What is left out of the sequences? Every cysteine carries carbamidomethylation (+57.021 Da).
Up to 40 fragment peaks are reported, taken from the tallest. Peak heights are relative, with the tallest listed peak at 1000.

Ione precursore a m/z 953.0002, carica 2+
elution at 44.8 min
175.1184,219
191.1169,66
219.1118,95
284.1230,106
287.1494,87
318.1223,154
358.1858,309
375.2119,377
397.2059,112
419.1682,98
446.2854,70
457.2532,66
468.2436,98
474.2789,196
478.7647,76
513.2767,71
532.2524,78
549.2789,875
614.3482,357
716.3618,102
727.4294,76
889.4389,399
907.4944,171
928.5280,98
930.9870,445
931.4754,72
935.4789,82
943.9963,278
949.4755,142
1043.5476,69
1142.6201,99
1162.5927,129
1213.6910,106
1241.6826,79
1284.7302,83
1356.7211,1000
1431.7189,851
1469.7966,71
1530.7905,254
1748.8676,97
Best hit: AFRVPTANVSVVDLTCR
Assignment confidence: 0.99
Monoisotopic mass: 1903.9938 Da
Mass error: -4.2 ppm
Backbone bonds with an ion: 11 of 16
Protein match: Glyceraldehyde-3-phosphate dehydrogenase (GAPDH, P04406)
Organism: Homo sapiens
Order not shown by the fragments: A1-F2, P5-A7, N8-V9, T15-C16
What each peak is:
175.1184,219 [y1]
191.1169,66 [a2]
219.1118,95 [b2]
284.1230,106 [?]
287.1494,87 [?]
318.1223,154 [y2-NH3]
358.1858,309 [b3-NH3]
375.2119,377 [b3]
397.2059,112 [?]
419.1682,98 [y3-NH3]
446.2854,70 [a4]
457.2532,66 [b4-NH3]
468.2436,98 [?]
474.2789,196 [b4]
478.7647,76 [b9++]
513.2767,71 [b10-H2O++]
532.2524,78 [y4-NH3]
549.2789,875 [y4]
614.3482,357 [?]
716.3618,102 [y13++]
727.4294,76 [?]
889.4389,399 [?]
907.4944,171 [?]
928.5280,98 [?]
930.9870,445 [?]
931.4754,72 [y8-H2O]
935.4789,82 [?]
943.9963,278 [prec-H2O++]
949.4755,142 [y8]
1043.5476,69 [b10]
1142.6201,99 [b11]
1162.5927,129 [y10]
1213.6910,106 [a12]
1241.6826,79 [b12]
1284.7302,83 [?]
1356.7211,1000 [b13]
1431.7189,851 [y13]
1469.7966,71 [b14]
1530.7905,254 [y14]
1748.8676,97 [?]

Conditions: Taxon: Homo sapiens. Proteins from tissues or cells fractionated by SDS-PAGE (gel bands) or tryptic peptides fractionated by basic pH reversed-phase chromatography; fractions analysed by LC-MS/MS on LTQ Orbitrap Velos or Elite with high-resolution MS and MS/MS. Conditions of this sample: clinical group: histologically normal; time: fetal; material: testis; extract: basic reversed-phase peptide fractionation; method: basic reversed-phase fractionation, LTQ Orbitrap Elite; fraction: 14. Dissociation method: HCD.